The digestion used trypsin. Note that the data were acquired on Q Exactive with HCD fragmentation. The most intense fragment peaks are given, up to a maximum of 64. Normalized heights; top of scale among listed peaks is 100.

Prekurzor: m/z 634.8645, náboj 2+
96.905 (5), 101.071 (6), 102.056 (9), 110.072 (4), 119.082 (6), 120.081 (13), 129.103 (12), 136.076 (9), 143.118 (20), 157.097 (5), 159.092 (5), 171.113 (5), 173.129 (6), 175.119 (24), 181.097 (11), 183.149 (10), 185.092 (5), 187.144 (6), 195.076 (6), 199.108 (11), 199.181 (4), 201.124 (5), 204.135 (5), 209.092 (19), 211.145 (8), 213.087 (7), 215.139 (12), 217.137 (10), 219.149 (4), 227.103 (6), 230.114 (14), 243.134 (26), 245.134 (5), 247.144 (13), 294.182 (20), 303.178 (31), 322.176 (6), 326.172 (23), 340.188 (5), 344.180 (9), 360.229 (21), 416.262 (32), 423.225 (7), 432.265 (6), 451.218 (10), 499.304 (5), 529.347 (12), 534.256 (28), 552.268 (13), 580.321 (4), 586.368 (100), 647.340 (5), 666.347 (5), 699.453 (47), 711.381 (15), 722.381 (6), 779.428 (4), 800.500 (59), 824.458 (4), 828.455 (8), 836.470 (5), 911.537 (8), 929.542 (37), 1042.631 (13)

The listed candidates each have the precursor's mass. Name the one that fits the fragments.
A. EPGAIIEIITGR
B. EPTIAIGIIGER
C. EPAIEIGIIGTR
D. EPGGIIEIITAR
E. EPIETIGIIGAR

Candidate E. Match counts for b and y ions: 3 for A, 3 for B, 3 for C, 3 for D and 11 for E.

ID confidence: almost certain
Annotation: {"y6": 586.368, "y8": 800.500, "y7": 699.453, "y9": 929.542, "y4": 416.262, "y3": 303.178, "internal IE": 243.134, "y1": 175.119, "internal IET-H2O": 326.172, "internal IG-CO": 143.118, "b2-H2O": 209.092, "y10": 1042.631, "b5-H2O": 552.268, "y5": 529.347, "internal TI": 215.139, "a2": 199.108, "internal PI-CO": 183.149, "b4-H2O": 451.218, "a1": 102.056, "internal IET": 344.180, "internal PI": 211.145, "y9-H2O": 911.537, "b2": 227.103, "b3-H2O": 322.176, "internal TI-CO": 187.144, "internal IG": 171.113, "b3": 340.188}